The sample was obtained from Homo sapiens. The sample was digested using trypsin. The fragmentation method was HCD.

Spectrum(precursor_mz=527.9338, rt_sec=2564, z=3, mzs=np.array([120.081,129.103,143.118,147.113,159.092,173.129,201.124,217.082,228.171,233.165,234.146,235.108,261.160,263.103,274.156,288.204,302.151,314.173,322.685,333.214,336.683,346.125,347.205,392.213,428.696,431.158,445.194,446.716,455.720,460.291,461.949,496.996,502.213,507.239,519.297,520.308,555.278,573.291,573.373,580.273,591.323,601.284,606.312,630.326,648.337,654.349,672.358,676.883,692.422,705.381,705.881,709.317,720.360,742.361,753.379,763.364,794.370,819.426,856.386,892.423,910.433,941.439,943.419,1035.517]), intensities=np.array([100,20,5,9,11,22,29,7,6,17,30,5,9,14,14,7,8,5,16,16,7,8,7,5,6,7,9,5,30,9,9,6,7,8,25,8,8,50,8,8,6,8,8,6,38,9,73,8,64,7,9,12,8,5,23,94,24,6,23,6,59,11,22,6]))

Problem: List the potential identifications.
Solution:
1. VKSEEVFDEWVSK | 99%

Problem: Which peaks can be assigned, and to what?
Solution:
* 120.081 = immonium F
* 129.103 = y1-H2O
* 147.113 = y1
* 159.092 = immonium W
* 217.082 = internal-SE
* 228.171 = b2
* 234.146 = y2
* 235.108 = internal-FD-CO
* 263.103 = internal-FD
* 333.214 = y3
* 336.683 = b6 2+
* 346.125 = internal-SEE
* 431.158 = internal-DEW
* 445.194 = internal-SEEV
* 446.716 = y7-H2O 2+
* 455.720 = y7 2+
* 519.297 = y4
* 555.278 = b5-H2O
* 573.291 = b5
* 630.326 = y5-H2O
* 648.337 = y5
* 654.349 = b6-H2O
* 672.358 = b6
* 763.364 = y6
* 819.426 = b7
* 892.423 = y7-H2O
* 910.433 = y7

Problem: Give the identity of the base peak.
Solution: Peak m/z 120.081 -> immonium F: the immonium ion of phenylalanine.